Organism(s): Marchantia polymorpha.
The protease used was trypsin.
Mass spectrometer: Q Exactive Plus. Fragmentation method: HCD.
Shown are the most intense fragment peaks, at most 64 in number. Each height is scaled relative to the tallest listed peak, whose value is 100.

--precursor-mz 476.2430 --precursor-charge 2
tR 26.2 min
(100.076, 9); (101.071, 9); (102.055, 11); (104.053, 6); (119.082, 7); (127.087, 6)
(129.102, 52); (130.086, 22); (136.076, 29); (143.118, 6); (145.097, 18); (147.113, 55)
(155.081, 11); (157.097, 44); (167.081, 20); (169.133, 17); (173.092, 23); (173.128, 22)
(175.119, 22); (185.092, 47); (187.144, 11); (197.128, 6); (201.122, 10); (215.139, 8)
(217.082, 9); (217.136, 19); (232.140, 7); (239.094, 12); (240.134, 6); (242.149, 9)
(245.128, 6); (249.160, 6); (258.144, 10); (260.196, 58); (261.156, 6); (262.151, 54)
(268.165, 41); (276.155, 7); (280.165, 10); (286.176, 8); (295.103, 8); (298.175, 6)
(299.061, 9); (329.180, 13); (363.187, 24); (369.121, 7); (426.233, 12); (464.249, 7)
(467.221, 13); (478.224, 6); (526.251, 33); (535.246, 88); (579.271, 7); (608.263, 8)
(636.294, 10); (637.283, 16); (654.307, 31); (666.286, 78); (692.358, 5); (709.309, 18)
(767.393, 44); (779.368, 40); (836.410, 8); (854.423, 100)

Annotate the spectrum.
147.113 (y1 +K), 276.155 (y2 +E), 363.187 (y3 +S), 526.251 (y4 +Y), 654.307 (y5 +Q), 767.393 (y6 +I), 854.423 (y7 +S), 185.092 (b2 +PS), 298.175 (b3 +I), 426.233 (b4 +Q), 129.102 (y1-18), 130.086 (y1-17), 258.144 (y2-18), 636.294 (y5-18), 637.283 (y5-17), 836.410 (y7-18), 167.081 (b2-18), 280.165 (b3-18), 157.097 (a2), 329.180 (SIQ internal), 101.071 (immonium Q), 102.055 (immonium E), 136.076 (immonium Y)

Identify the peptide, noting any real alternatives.
PSIQYSEK (near certain, 99%)
Looks chimeric with: ATLMGTDSR, charge 2, m/z 476.23; its peaks: 173.092 (b2), 175.119 (y1), 262.151 (y2), 286.176 (b3), 478.224 (y4), 535.246 (y5), 666.286 (y6), 779.368 (y7)